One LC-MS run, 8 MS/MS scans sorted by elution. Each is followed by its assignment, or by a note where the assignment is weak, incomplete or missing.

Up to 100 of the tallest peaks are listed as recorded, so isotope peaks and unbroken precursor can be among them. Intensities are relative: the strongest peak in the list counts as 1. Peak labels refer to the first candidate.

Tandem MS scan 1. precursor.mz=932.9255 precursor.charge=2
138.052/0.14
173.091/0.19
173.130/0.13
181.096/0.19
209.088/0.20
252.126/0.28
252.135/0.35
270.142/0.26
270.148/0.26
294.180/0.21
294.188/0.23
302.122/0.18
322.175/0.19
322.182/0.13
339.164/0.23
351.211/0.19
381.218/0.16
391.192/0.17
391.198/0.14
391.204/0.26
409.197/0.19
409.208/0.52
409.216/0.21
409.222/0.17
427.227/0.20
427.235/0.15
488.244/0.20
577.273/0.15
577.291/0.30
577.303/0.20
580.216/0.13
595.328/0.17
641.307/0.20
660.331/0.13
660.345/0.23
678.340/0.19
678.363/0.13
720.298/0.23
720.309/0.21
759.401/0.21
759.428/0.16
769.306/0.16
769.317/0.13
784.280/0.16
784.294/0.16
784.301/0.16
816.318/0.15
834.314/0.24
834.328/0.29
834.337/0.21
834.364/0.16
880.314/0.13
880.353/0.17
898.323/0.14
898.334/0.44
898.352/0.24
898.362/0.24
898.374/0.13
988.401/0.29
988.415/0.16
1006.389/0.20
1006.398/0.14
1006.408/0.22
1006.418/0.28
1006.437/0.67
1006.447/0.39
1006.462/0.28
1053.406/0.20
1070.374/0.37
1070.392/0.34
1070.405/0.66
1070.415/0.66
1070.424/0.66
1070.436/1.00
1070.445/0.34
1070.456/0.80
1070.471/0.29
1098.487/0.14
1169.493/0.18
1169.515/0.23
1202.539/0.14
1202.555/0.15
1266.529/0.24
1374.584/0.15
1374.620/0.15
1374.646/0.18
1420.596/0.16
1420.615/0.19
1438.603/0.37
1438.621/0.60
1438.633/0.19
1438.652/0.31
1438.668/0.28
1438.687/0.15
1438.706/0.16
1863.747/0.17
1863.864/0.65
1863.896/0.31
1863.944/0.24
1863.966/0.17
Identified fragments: 173.091 is y(2); 769.306 is y(7); 1070.424 is y(10); 1169.493 is y(11); 1438.621 is y(14); 427.227 is b(4); 898.334 is y(8)-H2O; 1006.418 is y(10)-CH4SO; 1053.406 is y(10)-NH3; 1374.620 is y(14)-CH4SO; 1420.615 is y(14)-H2O; 209.088 is b(2)-H2O; 322.175 is b(3)-H2O; 409.208 is b(4)-H2O; 577.303 is b(6)-H2O; 678.340 is b(7)-H2O
Peptide call: EPLSPATVPGM[Oxidation]HTEDNPG
ID confidence: 85%
Precursor mass error: +3.0 ppm; Bond coverage: 5 of 17; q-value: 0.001; Protein: Interferon gamma receptor 1 (IFNGR1, P15260); Protein positions: 324-341

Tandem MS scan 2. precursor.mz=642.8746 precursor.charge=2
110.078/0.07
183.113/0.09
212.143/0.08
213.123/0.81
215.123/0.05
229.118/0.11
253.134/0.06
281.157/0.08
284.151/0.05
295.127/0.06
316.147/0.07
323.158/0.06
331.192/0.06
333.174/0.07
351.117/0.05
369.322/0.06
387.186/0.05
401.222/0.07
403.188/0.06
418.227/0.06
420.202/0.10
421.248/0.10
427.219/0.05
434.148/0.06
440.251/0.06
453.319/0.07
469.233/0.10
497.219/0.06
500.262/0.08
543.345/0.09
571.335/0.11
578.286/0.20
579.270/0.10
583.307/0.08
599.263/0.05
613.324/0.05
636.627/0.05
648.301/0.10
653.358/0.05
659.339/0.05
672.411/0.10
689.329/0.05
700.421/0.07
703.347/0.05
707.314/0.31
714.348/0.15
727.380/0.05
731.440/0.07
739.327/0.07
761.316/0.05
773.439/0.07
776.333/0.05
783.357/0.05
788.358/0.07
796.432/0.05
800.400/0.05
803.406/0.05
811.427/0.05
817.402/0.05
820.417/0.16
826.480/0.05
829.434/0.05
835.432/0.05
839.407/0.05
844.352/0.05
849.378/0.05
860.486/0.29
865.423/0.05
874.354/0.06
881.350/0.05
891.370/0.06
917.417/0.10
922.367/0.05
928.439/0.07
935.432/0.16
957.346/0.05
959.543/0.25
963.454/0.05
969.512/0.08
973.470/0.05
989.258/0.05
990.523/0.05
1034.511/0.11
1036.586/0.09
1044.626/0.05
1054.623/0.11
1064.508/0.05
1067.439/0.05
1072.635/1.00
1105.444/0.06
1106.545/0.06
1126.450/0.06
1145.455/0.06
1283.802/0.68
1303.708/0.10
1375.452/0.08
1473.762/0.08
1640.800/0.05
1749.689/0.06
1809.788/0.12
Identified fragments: 213.123 is y(2); 731.440 is b(7); 860.486 is b(8); 959.543 is b(9); 1072.635 is b(10); 1054.623 is b(10)-H2O
Peptide call: LVSTTKTEVIPP
ID confidence: 90%
Precursor mass error: +0.8 ppm; Bond coverage: 4 of 11; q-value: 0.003; Protein: Apolipoprotein B-100 (APOB, P04114); Protein positions: 944-955

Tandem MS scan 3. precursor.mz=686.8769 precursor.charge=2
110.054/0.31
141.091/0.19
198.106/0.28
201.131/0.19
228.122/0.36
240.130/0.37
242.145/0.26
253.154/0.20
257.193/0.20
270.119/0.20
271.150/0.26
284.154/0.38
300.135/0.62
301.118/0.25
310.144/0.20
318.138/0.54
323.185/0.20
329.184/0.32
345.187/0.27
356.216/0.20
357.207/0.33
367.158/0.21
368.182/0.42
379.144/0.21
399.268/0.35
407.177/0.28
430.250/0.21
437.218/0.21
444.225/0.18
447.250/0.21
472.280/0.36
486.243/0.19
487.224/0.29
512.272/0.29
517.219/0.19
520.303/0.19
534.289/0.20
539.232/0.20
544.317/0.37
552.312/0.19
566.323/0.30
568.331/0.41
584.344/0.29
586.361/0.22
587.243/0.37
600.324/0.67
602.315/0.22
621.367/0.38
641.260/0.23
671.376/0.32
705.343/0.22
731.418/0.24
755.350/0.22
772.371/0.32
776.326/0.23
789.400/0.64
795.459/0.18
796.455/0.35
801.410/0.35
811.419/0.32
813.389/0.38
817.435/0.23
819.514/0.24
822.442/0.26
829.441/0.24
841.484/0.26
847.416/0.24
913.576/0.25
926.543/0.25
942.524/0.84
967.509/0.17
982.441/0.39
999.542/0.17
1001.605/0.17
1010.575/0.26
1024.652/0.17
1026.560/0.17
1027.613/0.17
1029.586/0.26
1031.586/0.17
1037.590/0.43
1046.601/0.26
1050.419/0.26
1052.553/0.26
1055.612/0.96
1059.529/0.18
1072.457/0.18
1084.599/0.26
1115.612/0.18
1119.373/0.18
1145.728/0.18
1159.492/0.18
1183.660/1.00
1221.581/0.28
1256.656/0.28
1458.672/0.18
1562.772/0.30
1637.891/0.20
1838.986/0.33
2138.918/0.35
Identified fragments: 318.138 is y(3); 544.317 is y(5); 789.400 is y(8); 1115.612 is y(12); 329.184 is b(3); 584.344 is b(6); 671.376 is b(7); 829.441 is b(9); 942.524 is b(10); 1055.612 is b(11); 1183.660 is b(12); 301.118 is y(3)-NH3; 772.371 is y(8)-NH3; 1026.560 is y(11)-H2O; 240.130 is b(2)-H2O; 566.323 is b(6)-H2O; 811.419 is b(9)-H2O; 1037.590 is b(11)-H2O; 1027.613 is a(11)
Peptide call: EKAGVVSTGLIQNG
ID confidence: 99%
Precursor mass error: +2.5 ppm; Bond coverage: 8 of 13; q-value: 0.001

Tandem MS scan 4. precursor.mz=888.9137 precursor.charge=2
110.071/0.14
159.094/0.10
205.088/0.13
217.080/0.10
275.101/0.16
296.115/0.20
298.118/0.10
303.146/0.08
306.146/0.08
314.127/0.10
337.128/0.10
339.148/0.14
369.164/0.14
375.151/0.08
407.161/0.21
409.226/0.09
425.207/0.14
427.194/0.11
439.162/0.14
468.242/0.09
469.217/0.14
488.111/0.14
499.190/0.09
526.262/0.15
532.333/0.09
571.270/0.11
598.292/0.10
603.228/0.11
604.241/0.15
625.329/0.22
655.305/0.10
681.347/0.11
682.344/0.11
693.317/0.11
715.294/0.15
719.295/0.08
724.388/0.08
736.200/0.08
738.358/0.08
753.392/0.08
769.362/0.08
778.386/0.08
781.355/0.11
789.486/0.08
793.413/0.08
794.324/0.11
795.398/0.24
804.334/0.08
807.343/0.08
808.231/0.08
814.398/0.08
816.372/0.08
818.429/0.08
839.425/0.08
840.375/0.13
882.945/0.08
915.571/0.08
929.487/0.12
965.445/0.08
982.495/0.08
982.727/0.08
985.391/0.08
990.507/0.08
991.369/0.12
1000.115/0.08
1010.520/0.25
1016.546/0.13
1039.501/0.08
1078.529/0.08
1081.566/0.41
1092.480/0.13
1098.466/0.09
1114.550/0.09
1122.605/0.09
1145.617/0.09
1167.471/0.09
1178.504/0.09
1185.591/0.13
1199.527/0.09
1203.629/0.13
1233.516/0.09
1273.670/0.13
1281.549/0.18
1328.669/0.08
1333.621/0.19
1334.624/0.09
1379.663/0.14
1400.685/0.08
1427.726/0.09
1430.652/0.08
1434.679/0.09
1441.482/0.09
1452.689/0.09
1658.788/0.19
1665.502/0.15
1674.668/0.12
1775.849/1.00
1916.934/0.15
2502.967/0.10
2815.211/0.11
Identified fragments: 724.388 is b(7); 1010.520 is b(11); 1081.566 is b(12); 1427.726 is b(16); 1233.516 is y(14)-H2O
Peptide call: VPDTLPTASAGASTSASED
ID confidence: 60%

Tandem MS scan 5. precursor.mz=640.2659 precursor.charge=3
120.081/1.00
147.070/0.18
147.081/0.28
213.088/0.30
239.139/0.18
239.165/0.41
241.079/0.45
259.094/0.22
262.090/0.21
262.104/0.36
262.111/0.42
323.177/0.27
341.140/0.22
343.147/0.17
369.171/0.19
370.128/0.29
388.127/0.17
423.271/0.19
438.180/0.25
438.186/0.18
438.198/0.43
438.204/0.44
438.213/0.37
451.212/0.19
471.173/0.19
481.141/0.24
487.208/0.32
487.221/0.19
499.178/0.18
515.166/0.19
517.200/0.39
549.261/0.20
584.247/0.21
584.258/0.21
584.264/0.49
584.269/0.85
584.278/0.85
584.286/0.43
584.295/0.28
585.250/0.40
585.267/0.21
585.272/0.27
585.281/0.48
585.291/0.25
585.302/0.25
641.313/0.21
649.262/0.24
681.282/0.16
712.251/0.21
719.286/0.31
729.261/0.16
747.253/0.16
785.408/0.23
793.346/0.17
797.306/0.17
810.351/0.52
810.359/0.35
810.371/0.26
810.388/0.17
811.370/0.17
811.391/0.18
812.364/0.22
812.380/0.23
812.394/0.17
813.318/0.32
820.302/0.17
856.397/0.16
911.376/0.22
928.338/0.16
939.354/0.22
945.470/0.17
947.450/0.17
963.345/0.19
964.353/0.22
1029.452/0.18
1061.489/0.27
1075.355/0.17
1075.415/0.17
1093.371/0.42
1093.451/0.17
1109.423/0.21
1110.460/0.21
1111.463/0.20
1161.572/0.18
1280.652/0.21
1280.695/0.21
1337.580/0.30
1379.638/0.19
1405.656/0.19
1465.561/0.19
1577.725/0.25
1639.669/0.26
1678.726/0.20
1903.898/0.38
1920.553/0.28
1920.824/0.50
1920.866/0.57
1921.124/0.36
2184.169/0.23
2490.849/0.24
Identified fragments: 262.104 is y(2); 487.221 is y(4); 584.269 is y(5); 810.359 is y(7); 259.094 is b(2); 747.253 is b(6); 1109.423 is b(9); 793.346 is y(7)-NH3; 241.079 is b(2)-H2O; 370.128 is b(3)-H2O; 499.178 is b(4)-H2O; 729.261 is b(6)-H2O; 1639.669 is b(14)-H2O; 120.081 is imm(F)
Peptide call: EEEETETNFPEPPQDQ
ID confidence: 90%
Precursor mass error: +0.3 ppm; Bond coverage: 6 of 15; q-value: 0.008; Protein: B-lymphocyte antigen CD20 (MS4A1, P11836); Protein positions: 271-286

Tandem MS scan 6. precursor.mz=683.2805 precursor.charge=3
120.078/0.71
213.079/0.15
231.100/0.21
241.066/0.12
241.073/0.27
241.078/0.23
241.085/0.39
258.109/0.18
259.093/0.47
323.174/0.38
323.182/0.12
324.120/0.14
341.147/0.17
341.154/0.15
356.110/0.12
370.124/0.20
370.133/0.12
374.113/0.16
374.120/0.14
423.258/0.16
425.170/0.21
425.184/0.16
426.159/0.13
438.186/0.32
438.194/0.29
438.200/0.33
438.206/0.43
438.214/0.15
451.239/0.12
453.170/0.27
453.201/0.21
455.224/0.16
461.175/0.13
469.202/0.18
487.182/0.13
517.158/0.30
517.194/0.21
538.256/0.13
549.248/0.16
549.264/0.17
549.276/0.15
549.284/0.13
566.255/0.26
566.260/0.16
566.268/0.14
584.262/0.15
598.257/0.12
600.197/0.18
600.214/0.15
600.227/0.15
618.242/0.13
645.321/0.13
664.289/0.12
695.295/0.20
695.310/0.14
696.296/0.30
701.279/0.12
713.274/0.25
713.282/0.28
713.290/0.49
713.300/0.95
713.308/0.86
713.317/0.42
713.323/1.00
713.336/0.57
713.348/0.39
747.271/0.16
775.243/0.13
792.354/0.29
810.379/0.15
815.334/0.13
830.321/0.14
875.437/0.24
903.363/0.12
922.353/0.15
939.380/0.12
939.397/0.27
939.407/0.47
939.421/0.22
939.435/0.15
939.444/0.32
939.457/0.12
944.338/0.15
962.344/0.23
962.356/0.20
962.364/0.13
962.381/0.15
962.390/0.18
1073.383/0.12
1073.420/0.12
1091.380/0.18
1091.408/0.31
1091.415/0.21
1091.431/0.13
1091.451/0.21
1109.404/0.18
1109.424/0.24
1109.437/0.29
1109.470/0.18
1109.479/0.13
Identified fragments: 713.308 is y(6); 939.407 is y(8); 259.093 is b(2); 747.271 is b(6); 962.356 is b(8); 1109.424 is b(9); 258.109 is y(2)-H2O; 374.120 is y(3)-NH3; 695.295 is y(6)-H2O; 241.085 is b(2)-H2O; 370.124 is b(3)-H2O; 600.214 is b(5)-H2O; 944.338 is b(8)-H2O; 1091.415 is b(9)-H2O; 231.100 is a(2); 323.174 is int. PPQ; 341.147 is int. PQD; 438.200 is int. PPQD; 469.202 is int. PQDQ; 549.264 is int. PEPPQ; 566.255 is int. PPQDQ; 664.289 is int. PEPPQD; 120.078 is imm(F)
Peptide call: EEEETETNFPEPPQDQE
ID confidence: 90%
Precursor mass error: +0.9 ppm; Bond coverage: 5 of 16; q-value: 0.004; Protein: B-lymphocyte antigen CD20 (MS4A1, P11836); Protein positions: 271-287

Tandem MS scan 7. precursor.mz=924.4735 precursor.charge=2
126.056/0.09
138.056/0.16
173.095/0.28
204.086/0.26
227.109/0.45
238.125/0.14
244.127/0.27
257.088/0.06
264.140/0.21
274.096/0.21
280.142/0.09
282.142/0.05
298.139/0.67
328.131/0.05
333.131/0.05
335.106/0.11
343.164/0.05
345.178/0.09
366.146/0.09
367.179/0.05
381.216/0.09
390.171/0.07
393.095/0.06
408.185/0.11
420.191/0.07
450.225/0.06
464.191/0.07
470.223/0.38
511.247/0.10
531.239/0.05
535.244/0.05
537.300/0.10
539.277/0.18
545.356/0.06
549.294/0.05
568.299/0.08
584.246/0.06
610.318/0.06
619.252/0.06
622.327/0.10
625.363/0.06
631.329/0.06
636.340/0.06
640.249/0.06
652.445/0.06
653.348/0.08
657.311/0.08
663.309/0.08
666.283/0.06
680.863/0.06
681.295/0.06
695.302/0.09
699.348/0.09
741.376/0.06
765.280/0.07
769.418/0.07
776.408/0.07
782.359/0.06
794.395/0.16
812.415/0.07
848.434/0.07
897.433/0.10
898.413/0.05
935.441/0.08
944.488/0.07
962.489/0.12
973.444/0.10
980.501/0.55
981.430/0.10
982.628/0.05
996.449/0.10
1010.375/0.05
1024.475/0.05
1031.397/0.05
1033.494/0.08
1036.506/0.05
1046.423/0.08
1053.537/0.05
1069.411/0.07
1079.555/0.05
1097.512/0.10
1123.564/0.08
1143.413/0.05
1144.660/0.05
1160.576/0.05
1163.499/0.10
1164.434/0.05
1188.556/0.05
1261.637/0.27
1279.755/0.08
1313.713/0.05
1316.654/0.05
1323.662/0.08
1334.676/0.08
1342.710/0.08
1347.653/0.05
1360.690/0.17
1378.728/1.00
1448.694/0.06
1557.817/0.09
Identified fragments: 173.095 is y(2); 244.127 is y(3); 470.223 is y(5); 1123.564 is y(12); 537.300 is b(6); 812.415 is b(9); 980.501 is b(11); 1378.728 is b(15); 794.395 is b(9)-H2O; 962.489 is b(11)-H2O; 1160.576 is b(13)-H2O; 1261.637 is b(14)-H2O; 1360.690 is b(15)-H2O; 298.139 is int. PEA; 531.239 is int. PSASTS
Peptide call: APLPSASTSPAPTTVPEAPG
ID confidence: 90%
Precursor mass error: +0.6 ppm; Bond coverage: 7 of 19; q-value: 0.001; Protein: Low-density lipoprotein receptor-related protein 10 (LRP10, Q7Z4F1); Protein positions: 620-639

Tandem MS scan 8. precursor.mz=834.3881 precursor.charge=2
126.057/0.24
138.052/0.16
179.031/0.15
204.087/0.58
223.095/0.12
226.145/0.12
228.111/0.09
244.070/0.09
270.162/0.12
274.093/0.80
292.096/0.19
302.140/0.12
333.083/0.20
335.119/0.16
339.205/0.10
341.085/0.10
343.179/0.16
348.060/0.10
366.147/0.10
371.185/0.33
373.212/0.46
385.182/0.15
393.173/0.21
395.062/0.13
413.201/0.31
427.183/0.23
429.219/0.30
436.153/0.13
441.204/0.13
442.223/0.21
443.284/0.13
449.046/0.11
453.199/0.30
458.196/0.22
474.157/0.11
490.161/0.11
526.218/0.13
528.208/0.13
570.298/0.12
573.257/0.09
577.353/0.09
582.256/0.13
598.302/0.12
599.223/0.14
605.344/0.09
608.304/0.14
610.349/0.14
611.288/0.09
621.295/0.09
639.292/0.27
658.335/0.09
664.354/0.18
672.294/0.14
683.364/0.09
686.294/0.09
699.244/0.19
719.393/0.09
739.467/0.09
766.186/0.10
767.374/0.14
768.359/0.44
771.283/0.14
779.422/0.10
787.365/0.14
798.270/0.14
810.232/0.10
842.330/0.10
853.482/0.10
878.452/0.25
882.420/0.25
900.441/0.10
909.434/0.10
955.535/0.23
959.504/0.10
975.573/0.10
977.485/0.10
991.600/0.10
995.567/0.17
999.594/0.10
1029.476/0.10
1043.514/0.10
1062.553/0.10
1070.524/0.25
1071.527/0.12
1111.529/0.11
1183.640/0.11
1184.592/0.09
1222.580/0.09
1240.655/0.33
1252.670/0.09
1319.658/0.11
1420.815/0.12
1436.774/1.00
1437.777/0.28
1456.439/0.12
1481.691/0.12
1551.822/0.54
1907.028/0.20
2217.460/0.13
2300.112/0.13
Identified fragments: 413.201 is y(4); 639.292 is y(6); 768.359 is y(7); 1111.529 is y(10); 458.196 is b(4); 686.294 is b(6); 787.365 is b(7); 900.441 is b(8); 1029.476 is b(9); 1481.691 is b(13); 621.295 is y(6)-H2O; 882.420 is b(8)-H2O; 302.140 is a(3)
Peptide call: DDVQVETIEPEPEPA
ID confidence: 90%
Precursor mass error: +2.6 ppm; Bond coverage: 8 of 14; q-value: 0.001; Protein: Signal transducing adapter molecule 1 (STAM, Q92783); Protein positions: 286-300

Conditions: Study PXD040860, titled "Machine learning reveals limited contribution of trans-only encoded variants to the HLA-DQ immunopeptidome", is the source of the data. Sample organism: Homo sapiens. The sample: run type: fraction series; strain: IHW09052; material: HLA-homozygous B lymphoblastoid cells; medium: RPMI with 15% fetal bovine serum and sodium pyruvate; extract: HLA-DQ-bound peptides (SPVL3 antibody affinity eluate); fraction: RP-HPLC fraction 19. Enzyme field: none; sample not digested. Mass spectrometer used: TripleTOF 5600.